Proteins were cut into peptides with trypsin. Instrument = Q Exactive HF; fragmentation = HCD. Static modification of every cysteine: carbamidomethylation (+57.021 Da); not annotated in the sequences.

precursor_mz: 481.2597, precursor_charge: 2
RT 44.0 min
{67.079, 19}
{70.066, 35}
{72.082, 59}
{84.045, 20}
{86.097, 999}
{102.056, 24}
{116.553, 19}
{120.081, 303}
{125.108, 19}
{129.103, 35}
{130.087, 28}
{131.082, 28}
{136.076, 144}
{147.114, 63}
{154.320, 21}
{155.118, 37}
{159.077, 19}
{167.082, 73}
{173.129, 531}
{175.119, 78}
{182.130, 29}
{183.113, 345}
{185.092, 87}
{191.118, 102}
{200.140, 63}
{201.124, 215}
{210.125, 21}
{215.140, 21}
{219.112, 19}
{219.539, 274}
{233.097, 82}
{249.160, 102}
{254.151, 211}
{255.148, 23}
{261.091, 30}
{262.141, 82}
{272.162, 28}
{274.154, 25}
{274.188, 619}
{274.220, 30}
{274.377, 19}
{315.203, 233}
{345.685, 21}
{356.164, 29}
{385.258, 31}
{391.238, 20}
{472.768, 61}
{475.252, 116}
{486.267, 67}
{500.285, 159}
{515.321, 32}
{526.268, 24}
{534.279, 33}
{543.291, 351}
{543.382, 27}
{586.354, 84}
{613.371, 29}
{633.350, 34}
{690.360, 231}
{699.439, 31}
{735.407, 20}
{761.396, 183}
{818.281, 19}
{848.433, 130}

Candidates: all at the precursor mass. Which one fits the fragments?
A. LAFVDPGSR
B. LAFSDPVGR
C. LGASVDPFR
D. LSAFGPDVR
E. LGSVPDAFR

D, i.e. LSAFGPDVR.

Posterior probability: 99%
Fragment assignments: {"70.07": "imm P", "72.08": "imm V", "86.10": "imm L/I", "120.08": "imm F", "131.08": "internal SA-CO", "159.08": "internal SA", "173.13": "a2+", "175.12": "y1+", "183.11": "b2-H2O+", "191.12": "internal AF-CO", "201.12": "b2+", "219.11": "internal AF", "254.15": "b3-H2O+", "272.16": "b3+", "274.19": "y2+", "345.69": "y6++", "486.27": "y4+", "526.27": "y5-NH3+", "543.29": "y5+", "690.36": "y6+", "761.40": "y7+", "848.43": "y8+"}